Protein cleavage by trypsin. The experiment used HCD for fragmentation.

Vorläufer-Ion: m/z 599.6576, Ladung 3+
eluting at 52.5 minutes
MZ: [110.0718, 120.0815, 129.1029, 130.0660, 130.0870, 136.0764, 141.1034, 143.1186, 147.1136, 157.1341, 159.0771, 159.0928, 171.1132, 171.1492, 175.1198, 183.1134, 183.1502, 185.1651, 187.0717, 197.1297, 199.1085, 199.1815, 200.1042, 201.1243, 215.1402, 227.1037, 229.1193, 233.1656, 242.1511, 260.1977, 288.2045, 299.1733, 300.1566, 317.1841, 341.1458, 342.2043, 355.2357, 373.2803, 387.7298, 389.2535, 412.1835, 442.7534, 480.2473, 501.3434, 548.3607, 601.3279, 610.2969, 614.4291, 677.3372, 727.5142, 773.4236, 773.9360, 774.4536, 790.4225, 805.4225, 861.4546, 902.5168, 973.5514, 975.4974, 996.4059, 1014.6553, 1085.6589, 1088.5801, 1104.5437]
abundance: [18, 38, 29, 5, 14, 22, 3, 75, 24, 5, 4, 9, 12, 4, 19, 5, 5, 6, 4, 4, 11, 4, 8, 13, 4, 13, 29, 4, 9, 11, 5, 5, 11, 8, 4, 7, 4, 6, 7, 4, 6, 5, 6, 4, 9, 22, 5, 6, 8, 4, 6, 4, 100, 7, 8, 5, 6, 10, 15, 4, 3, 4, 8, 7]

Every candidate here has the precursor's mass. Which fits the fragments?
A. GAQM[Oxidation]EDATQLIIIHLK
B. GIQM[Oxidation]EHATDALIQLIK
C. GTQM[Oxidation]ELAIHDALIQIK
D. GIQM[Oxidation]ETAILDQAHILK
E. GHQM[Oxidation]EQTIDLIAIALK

Best fit: B

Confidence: near certain
Fragment ions: imm(H) 110.0718; y1-H2O 129.1029; y1-NH3 130.0870; a2 143.1186; y1 147.1136; b2 171.1132; y2 260.1977; b3 299.1733; internal DAL 300.1566; internal LIQ 355.2357; y3 373.2803; y4 501.3434; y5 614.4291; y6 727.5142; y14-NH3^2 805.4225; y15-H2O^2 861.4546; y10 1085.6589